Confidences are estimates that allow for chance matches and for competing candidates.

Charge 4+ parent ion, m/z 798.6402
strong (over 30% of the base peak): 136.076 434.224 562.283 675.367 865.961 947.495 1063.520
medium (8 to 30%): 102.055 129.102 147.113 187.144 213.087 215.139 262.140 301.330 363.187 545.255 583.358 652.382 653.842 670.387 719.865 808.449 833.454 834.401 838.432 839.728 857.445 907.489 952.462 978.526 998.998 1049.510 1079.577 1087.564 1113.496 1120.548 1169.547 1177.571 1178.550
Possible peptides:
- RALIESYQNLTRVADYCENNYIQATDK, 99%
Mods: none | Molecular formula: C137H215N39O47S | Share of listed intensity explained: 77% | Cleavages seen: 16 of 26 | Taxon: Mus musculus | Residues the ladder does not order: R1-E5, Q8-A14
Ion assignments:
imm. E 102.055
y1-H2O+ 129.102
imm. Y 136.076
y1+ 147.113
internal LT-CO 187.144
internal LT 215.139
y2+ 262.140
y3+ 363.187
y4+ 434.224
y5-NH3+ 545.255
y5+ 562.283
b5+ 583.358
b6-H2O+ 652.382
b6+ 670.387
y6+ 675.367
b14++ 808.449
b7+ 833.454
y7+ 838.432
b21+++ 839.728
b15-NH3++ 857.445
b15++ 865.961
b16++ 947.495
b17++ 998.998
b18++ 1063.520
b19++ 1120.548
b20++ 1177.571

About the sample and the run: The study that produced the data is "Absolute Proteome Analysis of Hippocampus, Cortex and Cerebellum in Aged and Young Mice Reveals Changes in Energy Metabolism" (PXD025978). Derived from Mus musculus. Sample details: strain: C57BL/10J; extract: SDS lysate, MED FASP LysC and trypsin digest. Digestion enzyme: trypsin. Run on Q Exactive HF, fragmented with HCD.